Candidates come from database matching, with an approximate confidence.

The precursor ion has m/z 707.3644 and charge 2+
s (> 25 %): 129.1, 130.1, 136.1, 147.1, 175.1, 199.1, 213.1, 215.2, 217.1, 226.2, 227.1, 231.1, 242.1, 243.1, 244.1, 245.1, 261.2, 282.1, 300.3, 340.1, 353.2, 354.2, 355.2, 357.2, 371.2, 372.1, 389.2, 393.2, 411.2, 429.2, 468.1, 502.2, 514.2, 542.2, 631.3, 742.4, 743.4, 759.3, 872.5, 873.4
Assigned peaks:
y1 +K 147.1
y2 +N 261.2
y3 +Q 389.2
y4 +L 502.2
y5 +E 631.3
y6 +Q 759.3
y7 +L 872.5
b2 +(-17.03)-QS 199.1
b4 +TE 429.2
b5 +I 542.2
y3-H2O 371.2
b3-H2O 282.1
b4-H2O 411.2
y7 iso1 873.4
Sequence: (-17.03)-QSTEILQELQNK
Match confidence: 99%
Close rivals: -
Chemical formula: C60H100N16O23 | Calculated monoisotopic mass: 1412.7147 Da | Precursor error: -0.3 ppm | Explained intensity: 40% | Bonds covered: 9 of 11 | From protein: Endophilin-A3 (Sh3gl3, O35180) | Protein positions: 228-239 | Species: Rattus norvegicus | Order taken from the database: Q1-S2, T3-E4

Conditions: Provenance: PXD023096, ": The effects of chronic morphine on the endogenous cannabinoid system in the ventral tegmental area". The sample analysed here came from Rattus norvegicus. Conditions of this sample: strain: Sprague Dawley; material: ventral tegmental area tissue; extract: RIPA lysate, SDS-PAGE in-gel trypsin digest. The peptides were measured on Orbitrap Fusion Lumos. The fragment scans are low resolution (about ±0.5 m/z).